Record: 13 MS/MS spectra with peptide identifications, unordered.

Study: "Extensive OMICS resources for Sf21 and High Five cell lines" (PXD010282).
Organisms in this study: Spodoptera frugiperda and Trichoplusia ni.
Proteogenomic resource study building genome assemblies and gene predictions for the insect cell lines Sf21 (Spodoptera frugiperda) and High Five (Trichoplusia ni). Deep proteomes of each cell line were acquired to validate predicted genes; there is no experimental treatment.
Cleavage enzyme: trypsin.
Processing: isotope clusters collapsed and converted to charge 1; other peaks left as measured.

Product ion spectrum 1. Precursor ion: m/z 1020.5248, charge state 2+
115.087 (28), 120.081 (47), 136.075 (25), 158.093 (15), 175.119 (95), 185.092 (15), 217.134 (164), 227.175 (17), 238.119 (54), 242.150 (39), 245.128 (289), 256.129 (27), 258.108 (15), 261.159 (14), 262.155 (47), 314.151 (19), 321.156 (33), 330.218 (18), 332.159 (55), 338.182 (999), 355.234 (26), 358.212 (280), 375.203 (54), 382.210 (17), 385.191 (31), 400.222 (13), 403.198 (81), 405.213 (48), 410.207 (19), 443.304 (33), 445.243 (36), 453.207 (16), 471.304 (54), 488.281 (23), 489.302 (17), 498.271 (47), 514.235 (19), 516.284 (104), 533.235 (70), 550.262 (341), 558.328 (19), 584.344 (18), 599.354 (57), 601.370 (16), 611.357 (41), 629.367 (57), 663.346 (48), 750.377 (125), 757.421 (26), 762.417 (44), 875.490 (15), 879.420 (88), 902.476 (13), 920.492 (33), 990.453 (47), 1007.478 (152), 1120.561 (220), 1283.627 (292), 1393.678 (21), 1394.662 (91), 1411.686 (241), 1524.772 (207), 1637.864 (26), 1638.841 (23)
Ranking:
1) ASPFLLQYIQESIPDYR | 99%
Precursor error: -0.7 ppm
Bonds covered: 14 of 16
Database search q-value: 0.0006
Order taken from the database: A1-P3
Labelled peaks: immonium F 120.081, immonium Y 136.075, y1-NH3+ 158.093, y1+ 175.119, int SP 185.092, int PF-CO 217.134, int LL 227.175, b3-H2O+ 238.119, int LQ 242.150, int PF 245.128, b3+ 256.129, int QE 258.108, int FL 261.159, int SPF-H2O 314.151, y2-NH3+ 321.156, int SPF 332.159, y2+ 338.182, int LLQ 355.234, int PFL 358.212, a4+ 375.203, b4-H2O+ 385.191, b4+ 403.198, int LQY 405.213, int SPFL 445.243, y3+ 453.207, b5-H2O+ 498.271, b5+ 516.284, y4-NH3+ 533.235, y4+ 550.262, int PFLLQ 599.354, a6+ 601.370, b6-H2O+ 611.357, b6+ 629.367, y5+ 663.346, y6+ 750.377, b7+ 757.421, int PFLLQY 762.417, y7+ 879.420, b8-H2O+ 902.476, b8+ 920.492, y8-NH3+ 990.453, y8+ 1007.478, y9+ 1120.561, y10+ 1283.627, y11-H2O+ 1393.678, y11-NH3+ 1394.662, y11+ 1411.686, y12+ 1524.772, y13+ 1637.864

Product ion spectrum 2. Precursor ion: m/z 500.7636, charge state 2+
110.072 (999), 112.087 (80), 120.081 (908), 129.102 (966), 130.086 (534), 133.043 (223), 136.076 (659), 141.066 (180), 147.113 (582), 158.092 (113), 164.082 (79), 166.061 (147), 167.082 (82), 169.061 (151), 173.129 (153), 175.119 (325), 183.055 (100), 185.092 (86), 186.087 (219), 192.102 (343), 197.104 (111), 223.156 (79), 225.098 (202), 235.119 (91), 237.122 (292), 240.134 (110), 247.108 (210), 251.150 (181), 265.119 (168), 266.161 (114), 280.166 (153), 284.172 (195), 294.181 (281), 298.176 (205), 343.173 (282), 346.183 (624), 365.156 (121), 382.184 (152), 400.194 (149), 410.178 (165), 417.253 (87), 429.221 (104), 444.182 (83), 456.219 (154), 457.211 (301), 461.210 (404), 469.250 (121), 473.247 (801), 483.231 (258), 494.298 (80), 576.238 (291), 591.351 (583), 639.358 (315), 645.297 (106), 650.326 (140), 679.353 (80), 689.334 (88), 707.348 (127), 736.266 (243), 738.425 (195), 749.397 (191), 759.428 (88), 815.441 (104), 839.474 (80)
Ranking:
1) ANSHPSLFK | 99%
Precursor error: -1.1 ppm
Bonds covered: 5 of 8
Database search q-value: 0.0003
Order taken from the database: A1-N2, S3-H4, S6-L7
Labelled peaks: immonium H 110.072, immonium F 120.081, y1-H2O+ 129.102, y1-NH3+ 130.086, y1+ 147.113, a2+ 158.092, b2-NH3+ 169.061, b2+ 186.087, int PSL-H2O 280.166, y2+ 294.181, int PSL 298.176, a4+ 382.184, b4+ 410.178, y4+ 494.298, y5+ 591.351, a7+ 679.353, b7-H2O+ 689.334, b7+ 707.348, y7+ 815.441

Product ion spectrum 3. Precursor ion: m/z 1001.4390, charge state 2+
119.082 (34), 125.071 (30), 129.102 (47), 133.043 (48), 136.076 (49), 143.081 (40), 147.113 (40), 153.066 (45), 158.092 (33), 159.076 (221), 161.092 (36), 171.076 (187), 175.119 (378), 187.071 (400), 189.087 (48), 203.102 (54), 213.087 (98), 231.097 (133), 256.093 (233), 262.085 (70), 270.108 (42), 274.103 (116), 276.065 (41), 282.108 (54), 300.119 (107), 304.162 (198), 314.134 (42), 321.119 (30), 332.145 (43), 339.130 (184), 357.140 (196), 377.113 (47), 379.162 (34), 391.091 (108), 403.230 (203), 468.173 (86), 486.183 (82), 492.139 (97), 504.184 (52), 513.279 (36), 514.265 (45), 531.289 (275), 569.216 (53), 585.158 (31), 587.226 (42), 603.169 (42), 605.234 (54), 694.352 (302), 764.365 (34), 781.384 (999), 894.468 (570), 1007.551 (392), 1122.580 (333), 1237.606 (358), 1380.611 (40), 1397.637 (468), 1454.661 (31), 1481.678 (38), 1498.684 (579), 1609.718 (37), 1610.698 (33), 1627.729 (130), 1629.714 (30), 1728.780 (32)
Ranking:
1) DASTETC[Carbamidomethyl]DDLLSYQVER | 99%
Precursor error: +0.1 ppm
Bonds covered: 15 of 16
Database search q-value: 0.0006
Order taken from the database: D1-A2
Labelled peaks: immonium C(cam) 133.043, immonium Y 136.076, y1-NH3+ 158.092, a2+ 159.076, int ST-CO 161.092, int ST-H2O 171.076, y1+ 175.119, b2+ 187.071, int ST 189.087, int TE-CO 203.102, int TE-H2O 213.087, int TE 231.097, b3-H2O+ 256.093, int TC[Carbamidomethyl] 262.085, b3+ 274.103, int C[Carbamidomethyl]D 276.065, y2+ 304.162, int TET-H2O 314.134, int TET 332.145, b4-H2O+ 357.140, int TC[Carbamidomethyl]D 377.113, int SYQ 379.162, int C[Carbamidomethyl]DD 391.091, y3+ 403.230, b5-H2O+ 486.183, int TC[Carbamidomethyl]DD 492.139, y4-H2O+ 513.279, y4-NH3+ 514.265, y4+ 531.289, b6-H2O+ 587.226, y5+ 694.352, y6-NH3+ 764.365, y6+ 781.384, y7+ 894.468, y8+ 1007.551, y9+ 1122.580, y10+ 1237.606, y11-NH3+ 1380.611, y11+ 1397.637, y12+ 1498.684, y13-H2O+ 1609.718, y13-NH3+ 1610.698, y13+ 1627.729, y14+ 1728.780

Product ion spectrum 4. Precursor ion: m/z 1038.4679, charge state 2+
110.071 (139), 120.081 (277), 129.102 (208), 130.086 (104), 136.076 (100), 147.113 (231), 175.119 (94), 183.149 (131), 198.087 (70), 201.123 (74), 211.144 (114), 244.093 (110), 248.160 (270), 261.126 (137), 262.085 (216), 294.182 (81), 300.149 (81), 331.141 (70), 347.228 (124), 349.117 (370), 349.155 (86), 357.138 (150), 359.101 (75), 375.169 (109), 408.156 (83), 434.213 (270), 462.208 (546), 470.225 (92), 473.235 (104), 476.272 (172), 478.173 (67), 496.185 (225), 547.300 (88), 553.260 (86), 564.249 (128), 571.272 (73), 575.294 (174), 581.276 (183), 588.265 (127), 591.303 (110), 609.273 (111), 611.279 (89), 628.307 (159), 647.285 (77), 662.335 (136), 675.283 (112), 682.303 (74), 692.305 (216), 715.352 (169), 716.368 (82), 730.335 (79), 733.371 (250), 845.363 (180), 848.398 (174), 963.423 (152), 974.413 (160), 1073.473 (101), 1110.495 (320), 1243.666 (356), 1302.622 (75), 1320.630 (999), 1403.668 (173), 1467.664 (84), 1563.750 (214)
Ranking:
1) FSNM[Oxidation]LM[Oxidation]PIFDEAADEVSK | 90%
Precursor error: -0.7 ppm
Bonds covered: 7 of 17
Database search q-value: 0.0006
Organism: Trichoplusia ni
Order taken from the database: F1-M4, P7-I8, E11-S17
Labelled peaks: immonium F 120.081, y1-H2O+ 129.102, y1-NH3+ 130.086, y1+ 147.113, b3-H2O+ 331.141, int SNM[Oxidation] 349.117, int NM[Oxidation]L 375.169, int PIFD 473.235, b4-H2O+ 478.173, b4+ 496.185, a5+ 581.276, b5+ 609.273, b6-CH4SO+ 692.305, y8+ 848.398, y9+ 963.423, y10+ 1110.495, y12-H2O+ 1302.622, y12+ 1320.630, y13-CH4SO+ 1403.668, y13+ 1467.664

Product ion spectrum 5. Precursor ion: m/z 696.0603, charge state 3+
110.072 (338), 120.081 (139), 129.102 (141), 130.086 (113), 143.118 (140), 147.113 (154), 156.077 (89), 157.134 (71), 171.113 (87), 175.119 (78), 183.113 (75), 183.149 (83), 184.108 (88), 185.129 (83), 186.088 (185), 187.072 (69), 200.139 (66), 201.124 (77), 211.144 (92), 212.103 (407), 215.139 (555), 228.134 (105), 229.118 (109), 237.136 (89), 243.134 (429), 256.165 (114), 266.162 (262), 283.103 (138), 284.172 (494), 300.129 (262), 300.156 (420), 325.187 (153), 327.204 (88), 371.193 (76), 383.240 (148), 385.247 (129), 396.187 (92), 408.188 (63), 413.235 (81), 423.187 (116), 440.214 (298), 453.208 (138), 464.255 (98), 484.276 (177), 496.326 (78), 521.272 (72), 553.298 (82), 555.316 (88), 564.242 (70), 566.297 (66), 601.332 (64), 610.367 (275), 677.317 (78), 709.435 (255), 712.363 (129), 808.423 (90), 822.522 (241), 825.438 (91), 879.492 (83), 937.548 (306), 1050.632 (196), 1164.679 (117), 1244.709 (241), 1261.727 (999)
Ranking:
1) IEGLNGQLPNLDLVNLVHK | 99%
Precursor error: +0.4 ppm
Bonds covered: 14 of 18
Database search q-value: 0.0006
Order taken from the database: I1-E2, L4-Q7
Labelled peaks: immonium H 110.072, y1-H2O+ 129.102, y1-NH3+ 130.086, int GL-CO 143.118, y1+ 147.113, int GL 171.113, int LP-CO 183.149, int PN-CO 184.108, int GQ 186.088, int EG 187.072, int LN-CO 200.139, int LD-CO 201.124, int LP 211.144, int PN 212.103, a2+ 215.139, int LN 228.134, int LD 229.118, int VH 237.136, b2+ 243.134, y2-H2O+ 266.162, y2+ 284.172, int NGQ 300.129, b3+ 300.156, int LPN 325.187, int LVN 327.204, y3+ 383.240, int PNLD 440.214, y4+ 496.326, int PNLDL 553.298, b6-H2O+ 566.297, y5+ 610.367, y6+ 709.435, b7+ 712.363, b8-NH3+ 808.423, y7+ 822.522, y8+ 937.548, y9+ 1050.632, y10+ 1164.679, y11-NH3+ 1244.709, y11+ 1261.727

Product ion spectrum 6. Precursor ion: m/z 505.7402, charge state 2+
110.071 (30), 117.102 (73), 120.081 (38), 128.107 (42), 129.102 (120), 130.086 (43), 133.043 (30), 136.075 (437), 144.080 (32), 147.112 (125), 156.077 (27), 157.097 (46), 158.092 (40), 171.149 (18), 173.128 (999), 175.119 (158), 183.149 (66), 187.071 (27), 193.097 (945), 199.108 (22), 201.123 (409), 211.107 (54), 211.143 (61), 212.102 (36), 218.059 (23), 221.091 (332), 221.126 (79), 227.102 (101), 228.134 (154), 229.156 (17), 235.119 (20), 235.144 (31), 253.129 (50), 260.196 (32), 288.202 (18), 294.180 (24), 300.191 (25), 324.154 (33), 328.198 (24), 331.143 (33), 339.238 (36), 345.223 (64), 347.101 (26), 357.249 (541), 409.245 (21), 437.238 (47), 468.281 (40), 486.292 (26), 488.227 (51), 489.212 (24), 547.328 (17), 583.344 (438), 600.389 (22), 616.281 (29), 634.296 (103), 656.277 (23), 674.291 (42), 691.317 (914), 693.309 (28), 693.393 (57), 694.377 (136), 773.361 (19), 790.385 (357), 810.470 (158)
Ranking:
1) GYVGEC[Carbamidomethyl]GLR | 99%
Precursor error: +0.7 ppm
Bonds covered: 7 of 8
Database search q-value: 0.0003
Order taken from the database: G1-Y2
Labelled peaks: int VG-CO 129.102, immonium C(cam) 133.043, immonium Y 136.075, int VG 157.097, y1-NH3+ 158.092, y1+ 175.119, int GE 187.071, a2+ 193.097, int C[Carbamidomethyl]G 218.059, b2+ 221.091, y4++ 253.129, y2+ 288.202, y3-NH3+ 328.198, int C[Carbamidomethyl]GL 331.143, y3+ 345.223, int GEC[Carbamidomethyl] 347.101, y4-NH3+ 488.227, y5-H2O+ 616.281, y5+ 634.296, y6-NH3+ 674.291, y6+ 691.317, y7-NH3+ 773.361, y7+ 790.385

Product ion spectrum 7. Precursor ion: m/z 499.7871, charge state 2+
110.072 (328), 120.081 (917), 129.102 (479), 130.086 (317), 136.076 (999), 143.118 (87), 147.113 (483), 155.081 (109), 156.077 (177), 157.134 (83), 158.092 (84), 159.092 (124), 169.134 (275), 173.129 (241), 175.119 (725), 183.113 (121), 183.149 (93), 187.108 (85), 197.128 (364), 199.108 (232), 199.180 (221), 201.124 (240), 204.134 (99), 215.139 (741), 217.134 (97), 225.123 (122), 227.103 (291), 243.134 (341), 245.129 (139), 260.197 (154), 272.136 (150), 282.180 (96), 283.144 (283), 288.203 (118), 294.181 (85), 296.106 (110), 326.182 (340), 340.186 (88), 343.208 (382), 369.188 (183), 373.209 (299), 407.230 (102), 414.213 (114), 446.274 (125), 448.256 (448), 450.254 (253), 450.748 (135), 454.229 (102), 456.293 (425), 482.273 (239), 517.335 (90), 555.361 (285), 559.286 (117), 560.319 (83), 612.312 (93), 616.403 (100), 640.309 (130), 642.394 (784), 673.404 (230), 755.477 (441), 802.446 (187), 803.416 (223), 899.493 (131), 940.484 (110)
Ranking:
1) VPEINWIK | 99%
Precursor error: -0.0 ppm
Bonds covered: 7 of 7
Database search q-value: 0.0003
Order taken from the database: none
Labelled peaks: y1-H2O+ 129.102, y1-NH3+ 130.086, y1+ 147.113, immonium W 159.092, a2+ 169.134, b2+ 197.128, y2+ 260.197, y3+ 446.274, y7++ 450.254, y4+ 560.319, y5+ 673.404, y6+ 802.446, y7+ 899.493

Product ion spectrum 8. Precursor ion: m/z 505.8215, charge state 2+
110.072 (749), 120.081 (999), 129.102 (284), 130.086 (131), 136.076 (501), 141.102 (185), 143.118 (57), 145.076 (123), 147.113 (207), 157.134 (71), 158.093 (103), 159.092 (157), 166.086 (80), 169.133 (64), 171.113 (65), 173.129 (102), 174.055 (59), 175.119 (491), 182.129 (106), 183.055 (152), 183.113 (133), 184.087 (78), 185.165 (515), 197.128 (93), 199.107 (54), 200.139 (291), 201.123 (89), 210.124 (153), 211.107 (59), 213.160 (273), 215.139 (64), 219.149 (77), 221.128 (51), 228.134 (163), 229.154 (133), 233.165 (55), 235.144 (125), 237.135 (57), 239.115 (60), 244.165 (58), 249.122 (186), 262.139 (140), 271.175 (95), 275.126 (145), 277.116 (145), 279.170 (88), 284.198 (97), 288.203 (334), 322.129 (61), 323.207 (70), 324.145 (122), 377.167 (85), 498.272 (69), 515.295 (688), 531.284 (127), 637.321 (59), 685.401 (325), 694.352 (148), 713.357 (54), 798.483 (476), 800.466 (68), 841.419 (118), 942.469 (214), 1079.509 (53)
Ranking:
1) LVLGIPTAAR | 90%
Precursor error: +0.0 ppm
Bonds covered: 4 of 9
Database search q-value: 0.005
Organism: Spodoptera frugiperda
Order taken from the database: L1-V2, G4-I5, P6-A9
Labelled peaks: y1-NH3+ 158.093, y1+ 175.119, a2+ 185.165, b2+ 213.160, int LGI 284.198, y5-NH3+ 498.272, y5+ 515.295, y7+ 685.401, y8+ 798.483

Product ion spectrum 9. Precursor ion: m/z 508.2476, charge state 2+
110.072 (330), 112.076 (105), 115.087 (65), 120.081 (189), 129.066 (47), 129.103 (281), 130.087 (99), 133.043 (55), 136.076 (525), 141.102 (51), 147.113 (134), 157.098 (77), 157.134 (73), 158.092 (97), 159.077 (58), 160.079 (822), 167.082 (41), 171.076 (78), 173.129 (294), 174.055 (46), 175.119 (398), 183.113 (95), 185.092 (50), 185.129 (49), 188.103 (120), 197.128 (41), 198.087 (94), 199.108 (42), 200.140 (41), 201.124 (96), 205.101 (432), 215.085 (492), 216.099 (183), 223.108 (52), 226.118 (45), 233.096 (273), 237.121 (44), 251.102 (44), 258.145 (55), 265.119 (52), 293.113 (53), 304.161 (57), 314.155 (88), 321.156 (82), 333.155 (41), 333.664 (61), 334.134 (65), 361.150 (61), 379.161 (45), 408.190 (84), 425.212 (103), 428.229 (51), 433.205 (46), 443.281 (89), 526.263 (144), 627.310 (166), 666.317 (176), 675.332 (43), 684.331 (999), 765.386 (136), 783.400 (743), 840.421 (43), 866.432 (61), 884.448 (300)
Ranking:
1) MTVGTTSYR | 99%
Precursor error: +0.2 ppm
Bonds covered: 7 of 8
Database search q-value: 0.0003
Order taken from the database: S7-Y8
Labelled peaks: int VG-CO 129.103, immonium Y 136.076, int VG 157.098, y1-NH3+ 158.092, int GT 159.077, int TV-CO 173.129, y1+ 175.119, int TV-H2O 183.113, int TV 201.124, a2+ 205.101, b2-H2O+ 215.085, int SY-CO 223.108, b2+ 233.096, int SY 251.102, int TVG 258.145, y5++ 314.155, y2-NH3+ 321.156, y6-H2O++ 333.664, y3-NH3+ 408.190, y3+ 425.212, y4+ 526.263, y5+ 627.310, y6-H2O+ 666.317, y6+ 684.331, y7-H2O+ 765.386, y7+ 783.400, y8-H2O+ 866.432, y8+ 884.448

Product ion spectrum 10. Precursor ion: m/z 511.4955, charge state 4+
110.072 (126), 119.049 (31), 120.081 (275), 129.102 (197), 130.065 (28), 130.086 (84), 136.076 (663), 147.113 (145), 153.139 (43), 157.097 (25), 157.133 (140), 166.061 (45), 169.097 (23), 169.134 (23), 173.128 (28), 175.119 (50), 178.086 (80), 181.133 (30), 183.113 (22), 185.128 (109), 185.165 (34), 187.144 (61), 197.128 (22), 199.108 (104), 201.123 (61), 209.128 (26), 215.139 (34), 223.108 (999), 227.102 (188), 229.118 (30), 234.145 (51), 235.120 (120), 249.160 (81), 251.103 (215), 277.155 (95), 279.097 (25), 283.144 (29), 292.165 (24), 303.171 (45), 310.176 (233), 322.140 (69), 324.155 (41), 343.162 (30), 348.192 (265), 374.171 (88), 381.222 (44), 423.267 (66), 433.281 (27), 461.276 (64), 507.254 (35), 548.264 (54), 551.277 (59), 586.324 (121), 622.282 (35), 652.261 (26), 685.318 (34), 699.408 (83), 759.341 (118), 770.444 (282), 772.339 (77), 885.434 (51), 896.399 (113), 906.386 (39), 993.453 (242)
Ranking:
1) IAPEFYDTLPHHDSWSK | 99%
Precursor error: -0.2 ppm
Bonds covered: 8 of 16
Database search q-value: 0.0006
Order taken from the database: I1-A2, P3-L9, S14-W15
Labelled peaks: immonium H 110.072, immonium F 120.081, y1-H2O+ 129.102, y1-NH3+ 130.086, immonium Y 136.076, y1+ 147.113, a2+ 157.133, b2+ 185.128, y2+ 234.145, int PEF 374.171, y4+ 507.254, y5+ 622.282, int PEFYD 652.261, y6+ 759.341, y7+ 896.399, y8+ 993.453

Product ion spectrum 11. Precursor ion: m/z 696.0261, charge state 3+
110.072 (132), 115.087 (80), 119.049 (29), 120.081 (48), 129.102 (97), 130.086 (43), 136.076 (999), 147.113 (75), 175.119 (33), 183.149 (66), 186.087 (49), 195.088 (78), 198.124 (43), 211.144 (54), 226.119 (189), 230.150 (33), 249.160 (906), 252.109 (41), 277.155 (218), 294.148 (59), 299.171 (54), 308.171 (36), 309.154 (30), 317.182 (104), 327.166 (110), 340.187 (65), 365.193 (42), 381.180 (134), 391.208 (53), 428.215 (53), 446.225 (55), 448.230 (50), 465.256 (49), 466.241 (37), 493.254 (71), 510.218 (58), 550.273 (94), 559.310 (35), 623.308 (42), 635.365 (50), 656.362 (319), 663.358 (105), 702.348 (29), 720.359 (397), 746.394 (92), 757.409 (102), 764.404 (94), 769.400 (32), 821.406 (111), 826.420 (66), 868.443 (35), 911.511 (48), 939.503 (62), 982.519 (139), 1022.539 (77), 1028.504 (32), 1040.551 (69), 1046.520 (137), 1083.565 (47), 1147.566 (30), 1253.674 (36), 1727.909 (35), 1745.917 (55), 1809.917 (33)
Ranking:
1) YIANLGHGITPQTPLESM[Oxidation]K | 99%
Precursor error: -0.0 ppm
Bonds covered: 12 of 18
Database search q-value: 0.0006
Order taken from the database: Y1-I2, A3-H7, P11-Q12
Labelled peaks: immonium H 110.072, y1-H2O+ 129.102, y1-NH3+ 130.086, immonium Y 136.076, y1+ 147.113, int PL-CO 183.149, int AN 186.087, int GH 195.088, int PQ-CO 198.124, int PL 211.144, int PQ 226.119, y2-CH4SO+ 230.150, a2+ 249.160, int GHG 252.109, b2+ 277.155, y2+ 294.148, int IAN 299.171, int LGH 308.171, int TPQ-H2O 309.154, y3-CH4SO+ 317.182, int TPQ 327.166, int PLE 340.187, int LGHG 365.193, y3+ 381.180, int TPQT 428.215, y4-CH4SO+ 446.225, y4+ 510.218, y5-CH4SO+ 559.310, y5+ 623.308, y6-CH4SO+ 656.362, y6-H2O+ 702.348, y6+ 720.359, y7-CH4SO+ 757.409, b7+ 769.400, y7+ 821.406, b8+ 826.420, a9+ 911.511, b9+ 939.503, y9-CH4SO+ 982.519, b10-H2O+ 1022.539, y9-H2O+ 1028.504, b10+ 1040.551, y9+ 1046.520, y10-CH4SO+ 1083.565, y10+ 1147.566, y12-CH4SO+ 1253.674, y17-CH4SO+ 1745.917, y17+ 1809.917

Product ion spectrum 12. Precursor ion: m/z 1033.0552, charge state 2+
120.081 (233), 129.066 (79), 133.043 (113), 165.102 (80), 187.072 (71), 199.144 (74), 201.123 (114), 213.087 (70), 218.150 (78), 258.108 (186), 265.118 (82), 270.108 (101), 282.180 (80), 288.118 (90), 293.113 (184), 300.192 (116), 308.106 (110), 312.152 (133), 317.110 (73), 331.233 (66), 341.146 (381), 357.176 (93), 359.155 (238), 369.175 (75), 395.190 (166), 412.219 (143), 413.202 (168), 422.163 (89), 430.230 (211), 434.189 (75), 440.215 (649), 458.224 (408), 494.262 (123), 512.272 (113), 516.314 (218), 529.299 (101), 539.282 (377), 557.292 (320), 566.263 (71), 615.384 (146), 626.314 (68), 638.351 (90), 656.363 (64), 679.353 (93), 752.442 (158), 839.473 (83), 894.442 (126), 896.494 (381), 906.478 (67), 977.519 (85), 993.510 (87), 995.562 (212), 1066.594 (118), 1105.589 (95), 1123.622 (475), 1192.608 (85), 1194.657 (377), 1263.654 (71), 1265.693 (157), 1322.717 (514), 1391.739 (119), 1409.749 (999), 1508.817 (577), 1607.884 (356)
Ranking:
1) AGETVVVSGAAGAVGSHVGQIAK | 99%
Precursor error: -0.3 ppm
Bonds covered: 19 of 22
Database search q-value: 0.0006
Order taken from the database: A1-G2, G19-Q20, A22-K23
Labelled peaks: b2+ 129.066, int GE 187.072, int VV 199.144, y2-NH3+ 201.123, y2+ 218.150, b3+ 258.108, int GET-H2O 270.108, int TVV-H2O 282.180, int GET 288.118, int TVV 300.192, y3+ 331.233, b4-H2O+ 341.146, b4+ 359.155, a5+ 430.230, b5-H2O+ 440.215, b5+ 458.224, y5+ 516.314, a6+ 529.299, b6-H2O+ 539.282, b6+ 557.292, y6+ 615.384, b7-H2O+ 638.351, b7+ 656.363, y7+ 752.442, y8+ 839.473, y9+ 896.494, y10+ 995.562, y11+ 1066.594, y12+ 1123.622, y13+ 1194.657, y14+ 1265.693, y15+ 1322.717, y16-H2O+ 1391.739, y16+ 1409.749, y17+ 1508.817, y18+ 1607.884

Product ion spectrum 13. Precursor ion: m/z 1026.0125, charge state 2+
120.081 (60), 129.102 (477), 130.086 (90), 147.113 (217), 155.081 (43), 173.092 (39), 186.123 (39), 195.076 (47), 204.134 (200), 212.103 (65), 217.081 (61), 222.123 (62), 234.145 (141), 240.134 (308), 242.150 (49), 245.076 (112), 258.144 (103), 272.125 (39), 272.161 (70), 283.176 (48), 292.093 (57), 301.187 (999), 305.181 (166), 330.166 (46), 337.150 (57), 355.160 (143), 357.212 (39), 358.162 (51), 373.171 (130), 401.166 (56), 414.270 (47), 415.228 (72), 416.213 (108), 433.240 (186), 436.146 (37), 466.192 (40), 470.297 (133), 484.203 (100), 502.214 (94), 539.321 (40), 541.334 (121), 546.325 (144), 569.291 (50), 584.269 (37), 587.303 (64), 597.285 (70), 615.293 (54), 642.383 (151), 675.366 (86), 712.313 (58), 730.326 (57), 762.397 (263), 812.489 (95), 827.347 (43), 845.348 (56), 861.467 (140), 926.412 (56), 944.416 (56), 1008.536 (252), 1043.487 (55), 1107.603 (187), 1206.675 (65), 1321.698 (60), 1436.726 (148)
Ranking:
1) EKDEIDDVVFVSEIQASK | 99%
Precursor error: -0.1 ppm
Bonds covered: 16 of 17
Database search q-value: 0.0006
Order taken from the database: E1-K2
Labelled peaks: immonium F 120.081, y1-H2O+ 129.102, y1-NH3+ 130.086, y1+ 147.113, int SE 217.081, y2+ 234.145, b2-H2O+ 240.134, int IQ 242.150, int DE 245.076, b2+ 258.144, y3+ 305.181, int SEI 330.166, b3-H2O+ 355.160, int DEI 358.162, b3+ 373.171, y4-H2O+ 415.228, y4-NH3+ 416.213, y4+ 433.240, b4-H2O+ 484.203, b4+ 502.214, y5+ 546.325, a5+ 587.303, b5-H2O+ 597.285, b5+ 615.293, y6+ 675.366, b6-H2O+ 712.313, b6+ 730.326, y7+ 762.397, b7-H2O+ 827.347, b7+ 845.348, y8+ 861.467, b8-H2O+ 926.412, b8+ 944.416, y9+ 1008.536, b9+ 1043.487, y10+ 1107.603, y11+ 1206.675, y12+ 1321.698, y13+ 1436.726